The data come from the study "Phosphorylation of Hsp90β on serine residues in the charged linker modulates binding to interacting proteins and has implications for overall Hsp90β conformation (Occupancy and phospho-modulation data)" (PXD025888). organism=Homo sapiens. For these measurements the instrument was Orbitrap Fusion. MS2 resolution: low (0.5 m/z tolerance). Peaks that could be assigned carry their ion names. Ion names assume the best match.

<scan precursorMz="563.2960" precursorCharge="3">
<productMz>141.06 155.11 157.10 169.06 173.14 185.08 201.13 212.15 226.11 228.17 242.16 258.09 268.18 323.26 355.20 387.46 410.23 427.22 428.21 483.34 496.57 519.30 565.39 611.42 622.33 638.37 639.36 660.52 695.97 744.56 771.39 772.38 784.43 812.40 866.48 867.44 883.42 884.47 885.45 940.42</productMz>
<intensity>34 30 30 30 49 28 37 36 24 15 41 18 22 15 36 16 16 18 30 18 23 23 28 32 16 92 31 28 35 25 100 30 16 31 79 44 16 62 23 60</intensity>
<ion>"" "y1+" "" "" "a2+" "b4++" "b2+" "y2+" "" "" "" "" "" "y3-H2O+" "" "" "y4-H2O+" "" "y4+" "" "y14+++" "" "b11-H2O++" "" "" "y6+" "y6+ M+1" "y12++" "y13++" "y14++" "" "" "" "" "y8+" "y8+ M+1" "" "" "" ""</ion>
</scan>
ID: LSPAGEMK(+8)PMPLSEGK(+8)
Conf.: near certain
Lower-ranked matches: none found
Modifications: a heavy SILAC label on K8 and a heavy SILAC label on K16
Bonds covered: 8 of 15
Order not shown by the fragments: L1-S2, G5-K8, P9-M10, P11-L12, S13-E14